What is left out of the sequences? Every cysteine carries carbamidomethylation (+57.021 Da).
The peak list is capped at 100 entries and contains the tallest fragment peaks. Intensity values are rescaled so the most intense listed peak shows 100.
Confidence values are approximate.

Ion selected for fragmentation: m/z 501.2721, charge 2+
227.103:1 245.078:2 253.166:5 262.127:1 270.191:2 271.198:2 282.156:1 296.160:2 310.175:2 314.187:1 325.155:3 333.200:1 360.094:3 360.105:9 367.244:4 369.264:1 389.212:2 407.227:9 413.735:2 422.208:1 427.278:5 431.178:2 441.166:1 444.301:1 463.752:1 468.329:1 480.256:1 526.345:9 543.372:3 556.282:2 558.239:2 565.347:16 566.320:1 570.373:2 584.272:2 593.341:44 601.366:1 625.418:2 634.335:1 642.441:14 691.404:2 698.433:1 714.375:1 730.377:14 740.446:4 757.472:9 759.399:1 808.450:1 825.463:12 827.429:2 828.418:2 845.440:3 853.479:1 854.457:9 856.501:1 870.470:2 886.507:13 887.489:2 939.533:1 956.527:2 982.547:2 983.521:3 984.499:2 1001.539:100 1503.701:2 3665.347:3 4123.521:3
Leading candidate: DEDVVLRR
Estimated probability: 99%
Mods: none; Error: -0.5 ppm; Matched intensity: 48%; From protein: DNA repair protein RecN (CCNA_02062, A0A0H3C835); Protein positions: 91-98; Species: Caulobacter vibrioides
Ion assignments: 444.301: y3; 543.372: y4; 642.441: y5; 757.472: y6; 886.507: y7; 245.078: b2; 360.105: b3; 558.239: b5; 827.429: b7; 427.278: y3-NH3; 526.345: y4-NH3; 625.418: y5-NH3; 740.446: y6-NH3; 441.166: b4-H2O; 1001.539: p; 468.329: int(VVLR)
Probably co-isolated: IRPPEPYK, charge 2, m/z 500.28; its peaks: 270.191: b2; 310.175: y2; 367.244: b3; 407.227: y3; 593.341: b5; 730.377: y6

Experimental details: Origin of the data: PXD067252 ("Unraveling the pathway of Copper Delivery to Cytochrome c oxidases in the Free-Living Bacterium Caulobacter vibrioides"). Species of origin: Caulobacter vibrioides NA1000. Recorded for this sample: strain: NA1000; material: whole cells. Proteolysis was carried out with trypsin. Spectrometer: timsTOF Pro.